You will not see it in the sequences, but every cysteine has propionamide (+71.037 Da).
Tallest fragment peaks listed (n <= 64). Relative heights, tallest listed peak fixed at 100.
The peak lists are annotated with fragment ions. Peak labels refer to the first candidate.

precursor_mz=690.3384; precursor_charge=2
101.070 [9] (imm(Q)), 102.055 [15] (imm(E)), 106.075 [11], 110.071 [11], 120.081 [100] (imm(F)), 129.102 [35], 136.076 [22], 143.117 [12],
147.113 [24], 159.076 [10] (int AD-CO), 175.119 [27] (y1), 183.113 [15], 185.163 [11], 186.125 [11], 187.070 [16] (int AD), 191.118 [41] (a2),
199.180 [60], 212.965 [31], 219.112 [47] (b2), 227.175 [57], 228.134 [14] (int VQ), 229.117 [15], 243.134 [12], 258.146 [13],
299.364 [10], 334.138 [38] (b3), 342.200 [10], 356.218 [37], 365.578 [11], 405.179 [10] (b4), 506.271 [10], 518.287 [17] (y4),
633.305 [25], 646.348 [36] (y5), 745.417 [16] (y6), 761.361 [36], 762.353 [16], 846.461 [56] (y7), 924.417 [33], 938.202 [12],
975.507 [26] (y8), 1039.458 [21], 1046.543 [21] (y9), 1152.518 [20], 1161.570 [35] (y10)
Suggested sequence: FADAETVQETLR
Estimated confidence: 0.90
Alternative assignments: none found
Modifications: none
Elemental formula: C59H94N16O22
Theoretical neutral mass: 1378.6729 Da
Bonds covered: 8 of 11
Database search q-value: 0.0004
From protein: Conserved oligomeric Golgi complex subunit 1 (COG1, E1BK29)
Protein's organism: Bos taurus
Neutral mass: 1378.662 Da

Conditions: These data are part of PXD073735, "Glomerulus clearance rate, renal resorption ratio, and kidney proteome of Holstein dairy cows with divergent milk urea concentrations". Sample: Bos taurus. Sample conditions: strain: German Holstein; material: kidney cortex and medulla; medium: total mixed ration, 15% crude protein. Digestion enzyme: trypsin. The experiment used Q Exactive HF as its mass spectrometer.